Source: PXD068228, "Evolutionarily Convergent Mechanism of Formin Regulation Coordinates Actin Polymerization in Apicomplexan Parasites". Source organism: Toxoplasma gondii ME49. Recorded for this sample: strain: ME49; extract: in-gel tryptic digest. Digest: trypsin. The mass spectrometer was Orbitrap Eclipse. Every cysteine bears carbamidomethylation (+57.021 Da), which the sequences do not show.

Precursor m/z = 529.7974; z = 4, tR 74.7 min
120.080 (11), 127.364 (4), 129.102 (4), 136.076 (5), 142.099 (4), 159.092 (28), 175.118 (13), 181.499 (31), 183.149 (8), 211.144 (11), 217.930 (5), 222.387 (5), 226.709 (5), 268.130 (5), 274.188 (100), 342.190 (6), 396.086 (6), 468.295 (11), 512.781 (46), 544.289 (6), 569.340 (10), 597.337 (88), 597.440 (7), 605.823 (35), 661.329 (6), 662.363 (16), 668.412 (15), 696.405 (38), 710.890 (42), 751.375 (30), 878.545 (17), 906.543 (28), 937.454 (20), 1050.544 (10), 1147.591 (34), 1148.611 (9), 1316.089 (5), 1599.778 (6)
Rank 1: RTPLEVPLWPTSRPPDVR
Match confidence: 0.90
PTMs: none
Elemental formula: C96H154N28O26
Monoisotopic mass: 2115.1589 Da
Matched intensity: 70%
Cleavages seen: 8 of 17
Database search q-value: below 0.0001
Taxon: Toxoplasma gondii
Neutral mass: 2115.160 Da
Order not fixed by the main ion series: R1-L4, P10-D16
Peak annotations: immonium W = 159.092, y1 = 175.118, int(PL-CO) = 183.149, int(PL) = 211.144, y2 = 274.188, y9(3+) = 342.190, b4 = 468.295, y9(2+) = 512.781, a5 = 569.340, b5 = 597.337, y10(2+) = 605.823, y11(2+) = 662.363, a6 = 668.412, b6 = 696.405, y12(2+) = 710.890, a8 = 878.545, b8 = 906.543